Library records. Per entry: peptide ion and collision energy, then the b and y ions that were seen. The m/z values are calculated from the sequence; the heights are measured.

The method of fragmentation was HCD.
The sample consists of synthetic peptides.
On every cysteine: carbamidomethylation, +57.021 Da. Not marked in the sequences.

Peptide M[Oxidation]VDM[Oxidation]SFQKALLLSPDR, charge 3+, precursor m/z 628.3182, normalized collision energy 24
175.119   7 = y1
247.111   15 = b2
294.161   2 = y5²⁺
350.703   6 = y6²⁺
362.138   5 = b3
387.199   27 = y3
407.245   2 = y7²⁺
474.231   82 = y4
500.217   17 = b8²⁺
506.811   7 = y9²⁺
509.173   3 = b4
535.736   87 = b9²⁺
570.840   2 = y10²⁺
587.315   100 = y5
592.278   60 = b10²⁺
596.205   2 = b5
644.375   4 = y11²⁺
648.820   50 = b11²⁺
687.891   9 = y12²⁺
700.399   80 = y6
705.362   25 = b12²⁺
743.274   4 = b6
748.878   10 = b13²⁺
761.408   14 = y13²⁺
813.483   23 = y7
818.922   76 = y14²⁺
868.456   12 = y15²⁺
871.332   14 = b7
884.520   8 = y8
999.427   2 = b8
1012.615   1 = y9
1070.464   9 = b9
1183.549   12 = b10
1296.633   4 = b11

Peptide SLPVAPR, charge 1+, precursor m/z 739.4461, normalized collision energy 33
175.119   29 = y1
272.172   100 = y2
298.176   62 = b3
343.209   44 = y3
397.245   40 = b4
468.282   44 = b5
539.330   67 = y5

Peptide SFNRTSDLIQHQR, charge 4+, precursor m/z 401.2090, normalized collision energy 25
175.119   6 = y1
220.622   6 = y3²⁺
235.108   8 = b2
284.651   3 = y4²⁺
303.178   10 = y2
341.193   8 = y5²⁺
397.735   13 = y6²⁺
418.562   4 = y10³⁺
440.236   35 = y3
455.249   7 = y7²⁺
456.576   100 = y11³⁺
498.765   6 = y8²⁺
505.599   36 = y12³⁺
549.289   3 = y9²⁺
568.295   46 = y4
606.299   2 = b5
681.379   8 = y5
808.358   2 = b7
921.442   2 = b8

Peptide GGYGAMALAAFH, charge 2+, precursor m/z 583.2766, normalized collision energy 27
156.077   100 = y1
278.114   17 = b3
303.145   33 = y2
335.135   20 = b4
374.182   31 = y3
406.172   30 = b5
445.219   41 = y4
537.213   13 = b6
558.303   44 = y5
629.341   78 = y6
760.381   85 = y7
831.418   32 = y8
888.440   59 = y9